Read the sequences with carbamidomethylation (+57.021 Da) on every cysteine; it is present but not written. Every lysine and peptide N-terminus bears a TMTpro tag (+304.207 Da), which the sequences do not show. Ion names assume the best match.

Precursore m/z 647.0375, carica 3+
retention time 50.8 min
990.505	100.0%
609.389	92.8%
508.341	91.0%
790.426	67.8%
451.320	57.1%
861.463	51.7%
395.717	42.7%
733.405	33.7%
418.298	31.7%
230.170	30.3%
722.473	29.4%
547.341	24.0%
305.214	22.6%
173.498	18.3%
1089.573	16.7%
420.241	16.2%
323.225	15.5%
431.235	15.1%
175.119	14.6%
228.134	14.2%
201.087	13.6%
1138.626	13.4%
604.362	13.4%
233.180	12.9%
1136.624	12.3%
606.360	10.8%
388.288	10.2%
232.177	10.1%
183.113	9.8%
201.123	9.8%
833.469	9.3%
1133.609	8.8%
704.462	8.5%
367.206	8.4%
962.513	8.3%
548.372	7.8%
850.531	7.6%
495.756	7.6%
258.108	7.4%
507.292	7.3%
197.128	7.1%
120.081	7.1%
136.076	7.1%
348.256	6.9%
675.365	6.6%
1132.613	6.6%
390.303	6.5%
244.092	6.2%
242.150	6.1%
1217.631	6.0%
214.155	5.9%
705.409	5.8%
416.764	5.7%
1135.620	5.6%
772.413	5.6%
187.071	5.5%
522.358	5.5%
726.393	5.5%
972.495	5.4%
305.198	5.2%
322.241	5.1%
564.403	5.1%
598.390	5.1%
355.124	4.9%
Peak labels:
- int EG, 187.07
- int AE, 201.09
- int QL-CO, 214.16
- int VQ, 228.13
- int QL, 242.15
- int GEG, 244.09
- int EGA, 258.11
- y3++, 305.20
- tag ion, 305.21
- a1, 390.30
- y5-H2O++, 416.76
- b1, 418.30
- y1, 451.32
- y2, 508.34
- b2, 547.34
- b3, 604.36
- y3, 609.39
- y4-H2O, 704.46
- a4, 705.41
- y4, 722.47
- b4, 733.41
- b5-H2O, 772.41
- b5, 790.43
- a6, 833.47
- y5, 850.53
- b6, 861.46
- a7, 962.51
- b7-H2O, 972.50
- b7, 990.51
- b8, 1089.57
- b9, 1217.63
Proposed peptide: LEGEGAEVQLTGK
Probability: 0.99
Close rivals: n/a
Elemental formula: C72[13C]14H145N17[15N]4O28
Monoisotopic mass: 1938.0919 Da
Taxon: Rattus norvegicus
Residues whose order the peaks leave open: none

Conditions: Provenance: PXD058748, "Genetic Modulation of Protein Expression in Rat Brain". Sample origin: Rattus norvegicus. Sample details: material: whole brain. Digestion protease: trypsin. The mass spectrometer used was Orbitrap Fusion, with HCD as the fragmentation method.